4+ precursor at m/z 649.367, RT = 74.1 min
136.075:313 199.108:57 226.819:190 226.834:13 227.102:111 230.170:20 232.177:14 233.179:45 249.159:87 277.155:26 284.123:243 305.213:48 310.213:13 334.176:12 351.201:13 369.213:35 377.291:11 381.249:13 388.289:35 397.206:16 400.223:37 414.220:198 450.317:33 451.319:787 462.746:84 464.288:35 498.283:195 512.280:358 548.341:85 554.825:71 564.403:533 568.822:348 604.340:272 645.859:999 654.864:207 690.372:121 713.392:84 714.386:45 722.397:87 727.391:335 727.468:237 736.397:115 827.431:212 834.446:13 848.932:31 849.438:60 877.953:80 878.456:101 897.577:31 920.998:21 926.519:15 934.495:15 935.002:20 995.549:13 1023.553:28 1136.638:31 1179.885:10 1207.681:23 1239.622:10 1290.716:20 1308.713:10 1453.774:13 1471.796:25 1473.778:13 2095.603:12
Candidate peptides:
- [+304.2071]-QAADHPVIATYPEGLYLK[+304.2071] | 0.99
Molecular formula: C108[13C]14H190N24[15N]4O33
Neutral mass: 2593.439 Da
Annotated peaks: 136.075 (imm. Y), 199.108 (internal-PE-CO), 227.102 (internal-PE), 249.159 (internal-LY-CO), 277.155 (internal-LY), 284.123 (internal-PEG), 305.213 (whole tag), 310.213 (internal-PVI), 334.176 (internal-GLY), 381.249 (internal-PVIA), 397.206 (internal-PEGL), 414.220 (b5^2), 451.319 (y1), 462.746 (b6^2), 512.280 (b7^2), 564.403 (y2), 568.822 (b8^2), 604.340 (b9^2), 645.859 (b10-H2O^2), 654.864 (b10^2), 690.372 (b4), 727.391 (b11-H2O^2), 727.468 (y3), 736.397 (b11^2), 827.431 (b5), 849.438 (b13^2), 877.953 (b14^2), 878.456 (b14^2+i), 897.577 (y5), 934.495 (b15^2), 935.002 (b15^2+i), 1023.553 (b7), 1136.638 (b8), 1207.681 (b9), 1290.716 (b10-H2O), 1308.713 (b10), 1453.774 (b11-H2O), 1471.796 (b11)

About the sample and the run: The enzyme used for digestion was trypsin. Acquisition instrument: Orbitrap Fusion Lumos.